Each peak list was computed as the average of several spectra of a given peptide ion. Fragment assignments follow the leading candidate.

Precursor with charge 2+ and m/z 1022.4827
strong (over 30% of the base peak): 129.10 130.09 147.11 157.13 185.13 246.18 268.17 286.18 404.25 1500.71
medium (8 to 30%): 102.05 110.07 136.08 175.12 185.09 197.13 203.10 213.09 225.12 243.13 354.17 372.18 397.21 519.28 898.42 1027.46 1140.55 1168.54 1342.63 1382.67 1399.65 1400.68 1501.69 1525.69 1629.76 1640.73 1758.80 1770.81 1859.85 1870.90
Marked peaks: y1 at 147.11, y2 at 246.18, y4 at 404.25, y5 at 519.28, y9 at 1027.46, y10 at 1140.55, y12 at 1342.63, y13 at 1399.65, y14 at 1500.71, y15 at 1629.76, y16 at 1758.80, y17 at 1859.85, b2 at 185.13, b3 at 286.18, b11 at 1168.54, b14 at 1525.69, b15 at 1640.73, y1-H2O at 129.10, y1-NH3 at 130.09, b3-H2O at 268.17, b4-H2O at 397.21, a2 at 157.13, internal-TT-H2O at 185.09, internal-TT at 203.10, internal-IE-H2O at 225.12, internal-IE at 243.13, imm E at 102.05, y14 isotope at 1501.69
Proposed sequence: ALTEETGTTIEIEDDGTVK with a sodium ion in place of a proton (+21.982 Da); the site is not settled
Chance of being right: 99%
Protein match: Polyribonucleotide nucleotidyltransferase (pnp, P05055)

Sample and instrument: Sample: Escherichia coli. Fragmentation | HCD.